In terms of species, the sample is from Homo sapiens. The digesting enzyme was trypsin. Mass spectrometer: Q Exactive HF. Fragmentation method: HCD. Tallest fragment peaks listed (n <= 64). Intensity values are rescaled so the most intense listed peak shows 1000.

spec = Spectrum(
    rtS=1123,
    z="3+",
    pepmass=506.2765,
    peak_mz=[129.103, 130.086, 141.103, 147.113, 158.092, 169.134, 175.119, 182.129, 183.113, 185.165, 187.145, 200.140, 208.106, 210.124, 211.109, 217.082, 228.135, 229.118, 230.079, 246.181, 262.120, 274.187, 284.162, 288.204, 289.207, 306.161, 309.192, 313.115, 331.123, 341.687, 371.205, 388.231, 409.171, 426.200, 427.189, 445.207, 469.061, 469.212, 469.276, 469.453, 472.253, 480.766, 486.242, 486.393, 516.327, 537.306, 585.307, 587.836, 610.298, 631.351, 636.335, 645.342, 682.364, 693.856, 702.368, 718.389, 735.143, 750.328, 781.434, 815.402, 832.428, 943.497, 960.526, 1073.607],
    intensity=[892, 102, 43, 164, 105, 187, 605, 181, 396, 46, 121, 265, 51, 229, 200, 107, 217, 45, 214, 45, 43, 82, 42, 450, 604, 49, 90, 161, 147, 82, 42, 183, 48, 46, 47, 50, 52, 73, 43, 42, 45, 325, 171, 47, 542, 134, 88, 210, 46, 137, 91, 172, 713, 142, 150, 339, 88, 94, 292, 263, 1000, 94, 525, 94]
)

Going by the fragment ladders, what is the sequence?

Taking the precursor at m/z 506.2765 with its charge of 3+, we get a neutral mass of 1515.808 Da.

For the y series, read from the C-terminus and start from water plus a proton (19.018):
y1 175.119: +156.101 = R
y2 274.187: +99.068 = V
y3 388.231: +114.044 = N
y4 516.327: +128.096 = K
y5 631.351: +115.024 = D
y6 718.389: +87.038 = S
y7 832.428: +114.039 = N
y8 960.526: +128.098 = K
y9 1073.607: +113.081 = L/I
End of the y ladder to MH+: 443.21 = residues not identified by this step

Partial sequence: [443.21]LKNSDKNVR. Any L could be I.

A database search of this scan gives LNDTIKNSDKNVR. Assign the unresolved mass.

The gap of 443.21 is LNDT, calculated 443.202.
Whole peptide: calculated 1515.801 Da, measured 1515.808.

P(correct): 99%
Peak annotations: 158.092 is y(1)-NH3; 175.119 is y(1); 200.140 is a(2); 210.124 is b(2)-H2O; 211.109 is b(2)-NH3; 217.082 is int(DT); 228.135 is b(2); 230.079 is int(ND); 274.187 is y(2); 313.115 is int(NDT-H2O); 331.123 is int(NDT); 371.205 is y(3)-NH3; 388.231 is y(3); 426.200 is b(4)-H2O; 445.207 is int(KNSD); 472.253 is y(8)-NH3^2+; 480.766 is y(8)^2+; 516.327 is y(4); 537.306 is y(9)^2+; 587.836 is y(10)^2+; 631.351 is y(5); 636.335 is y(11)-H2O^2+; 645.342 is y(11)^2+; 693.856 is y(12)-NH3^2+; 702.368 is y(12)^2+; 718.389 is y(6); 815.402 is y(7)-NH3; 832.428 is y(7); 943.497 is y(8)-NH3; 960.526 is y(8); 1073.607 is y(9)